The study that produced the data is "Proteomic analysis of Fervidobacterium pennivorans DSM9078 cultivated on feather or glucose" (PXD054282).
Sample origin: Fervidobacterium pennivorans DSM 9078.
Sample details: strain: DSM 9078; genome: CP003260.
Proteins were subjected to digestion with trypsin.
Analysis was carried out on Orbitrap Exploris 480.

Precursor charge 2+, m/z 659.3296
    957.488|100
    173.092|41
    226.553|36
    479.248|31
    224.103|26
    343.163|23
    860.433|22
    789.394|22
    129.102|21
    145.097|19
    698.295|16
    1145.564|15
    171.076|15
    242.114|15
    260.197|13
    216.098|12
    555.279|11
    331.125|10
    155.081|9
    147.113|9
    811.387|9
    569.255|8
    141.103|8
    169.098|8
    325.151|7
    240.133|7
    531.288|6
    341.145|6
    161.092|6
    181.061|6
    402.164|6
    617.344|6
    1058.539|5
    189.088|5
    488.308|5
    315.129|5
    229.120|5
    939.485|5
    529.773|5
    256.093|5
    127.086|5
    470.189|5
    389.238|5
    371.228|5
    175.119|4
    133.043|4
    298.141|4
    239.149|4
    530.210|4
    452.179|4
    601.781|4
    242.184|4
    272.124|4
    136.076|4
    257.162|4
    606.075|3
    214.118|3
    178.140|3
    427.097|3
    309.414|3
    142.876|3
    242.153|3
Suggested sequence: ATSTPAGDEVELK
Probability: 99%
Alternatives: nothing close
Chemical formula: C55H92N14O23; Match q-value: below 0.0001; Source protein: 3-oxoacyl-[acyl-carrier-protein] synthase 2 (Ferpe_0891, H9UBW0); Protein positions: 303-315; Species: Fervidobacterium pennivorans; Precursor neutral mass: 1316.645 Da; Termini: one end was not made by the enzyme
Marked peaks: y1-H2O+ (129.102) | int PA-CO (141.103) | a2+ (145.097) | y1+ (147.113) | b2-H2O+ (155.081) | int TS-CO (161.092) | int PA (169.098) | int TS-H2O (171.076) | b2+ (173.092) | int TS (189.088) | int EV (229.120) | b3-H2O+ (242.114) | y2+ (260.197) | int PAGD (341.145) | b4-H2O+ (343.163) | y3-H2O+ (371.228) | y3+ (389.238) | int PAGDE (470.189) | y9++ (479.248) | y4+ (488.308) | y10++ (529.773) | int PAGDEV (569.255) | y5+ (617.344) | y7+ (789.394) | y8+ (860.433) | y9-H2O+ (939.485) | y9+ (957.488) | y10+ (1058.539) | y11+ (1145.564)